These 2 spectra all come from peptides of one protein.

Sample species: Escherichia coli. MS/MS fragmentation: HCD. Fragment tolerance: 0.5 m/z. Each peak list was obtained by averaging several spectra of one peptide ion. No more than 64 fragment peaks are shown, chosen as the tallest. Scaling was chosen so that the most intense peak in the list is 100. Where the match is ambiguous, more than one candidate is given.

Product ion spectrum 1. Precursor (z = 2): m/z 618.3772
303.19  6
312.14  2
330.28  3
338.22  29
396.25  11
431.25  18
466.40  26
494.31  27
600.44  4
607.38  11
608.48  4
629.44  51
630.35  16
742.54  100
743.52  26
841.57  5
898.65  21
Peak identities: 303.19 y2 +QR, 431.25 y3 +Q, 629.44 y5 +VV, 742.54 y6 +L, 841.57 y7 +V, 898.65 y8 +G, 338.22 b3 +Q[Gln->pyro-Glu]LL, 494.31 b5 +GV, 607.38 b6 +L, 466.40 a5, 608.48 b6 13C, 630.35 y5 13C, 743.52 y6 13C
Proposed peptide: Q[Gln->pyro-Glu]LLGVLVVQQR - 99%

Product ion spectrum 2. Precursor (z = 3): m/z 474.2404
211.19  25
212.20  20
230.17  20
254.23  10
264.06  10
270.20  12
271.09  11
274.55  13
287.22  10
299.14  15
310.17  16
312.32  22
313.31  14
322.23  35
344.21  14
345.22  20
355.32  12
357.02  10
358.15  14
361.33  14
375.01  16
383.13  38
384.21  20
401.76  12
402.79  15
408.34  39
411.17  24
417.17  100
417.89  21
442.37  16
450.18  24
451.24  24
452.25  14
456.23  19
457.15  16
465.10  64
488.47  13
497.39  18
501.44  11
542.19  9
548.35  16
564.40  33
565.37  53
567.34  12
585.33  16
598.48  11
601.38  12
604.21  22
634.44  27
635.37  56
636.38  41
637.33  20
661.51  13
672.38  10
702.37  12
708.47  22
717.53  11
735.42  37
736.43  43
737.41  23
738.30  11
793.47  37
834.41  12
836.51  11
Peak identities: 322.23 y2 +FR, 565.37 y4 +NE, 836.51 y7 +EAA, 456.23 b5, 585.33 b6 +E, 254.23 b3-H2O
Proposed peptide: LTGALEEAANEFR - 99%

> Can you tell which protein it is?
Phosphoenolpyruvate-dependent phosphotransferase system (ptsP, P37177).

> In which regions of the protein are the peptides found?
QLLGVLVVQQR (120-130), LTGALEEAANEFR (212-224).

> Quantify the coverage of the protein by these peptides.
24 of its 748 residues (3%).